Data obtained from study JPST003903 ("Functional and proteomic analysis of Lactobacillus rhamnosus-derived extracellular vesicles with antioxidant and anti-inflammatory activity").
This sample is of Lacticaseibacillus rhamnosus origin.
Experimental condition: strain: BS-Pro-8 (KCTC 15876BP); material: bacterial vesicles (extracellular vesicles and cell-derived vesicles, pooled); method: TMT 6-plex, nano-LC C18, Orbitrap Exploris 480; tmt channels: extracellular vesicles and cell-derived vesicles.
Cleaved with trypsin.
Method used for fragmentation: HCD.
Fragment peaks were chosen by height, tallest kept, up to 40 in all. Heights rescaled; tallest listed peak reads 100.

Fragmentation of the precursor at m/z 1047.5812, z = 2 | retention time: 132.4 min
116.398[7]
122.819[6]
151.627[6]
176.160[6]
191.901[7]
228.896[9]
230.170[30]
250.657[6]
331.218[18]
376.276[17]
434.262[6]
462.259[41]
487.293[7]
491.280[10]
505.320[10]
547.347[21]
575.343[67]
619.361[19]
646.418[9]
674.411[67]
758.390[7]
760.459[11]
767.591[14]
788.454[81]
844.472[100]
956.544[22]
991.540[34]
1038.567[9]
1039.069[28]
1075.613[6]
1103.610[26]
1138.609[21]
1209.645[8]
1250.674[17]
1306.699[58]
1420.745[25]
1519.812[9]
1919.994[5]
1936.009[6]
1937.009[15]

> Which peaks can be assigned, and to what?
376.276 -> y1, 505.320 -> y2, 619.361 -> y3, 844.472 -> y5, 991.540 -> y6, 1138.609 -> y7, 1209.645 -> y8, 1306.699 -> y9, 1420.745 -> y10, 1519.812 -> y11, 331.218 -> b1, 462.259 -> b2, 575.343 -> b3, 674.411 -> b4, 788.454 -> b5, 956.544 -> b7, 1103.610 -> b8, 1250.674 -> b9, 434.262 -> a2, 547.347 -> a3, 646.418 -> a4, 760.459 -> a5, 1075.613 -> a8, 1038.567 -> parent-H2O^2, 1039.069 -> parent-NH3^2, 230.170 -> tag ion

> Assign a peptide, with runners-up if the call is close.
(tmt)-TMLVNPAFFPQNEK(tmt) (confident, 99%)

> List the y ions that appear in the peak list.
y1, y2, y3, y5, y6, y7, y8, y9, y10 and y11.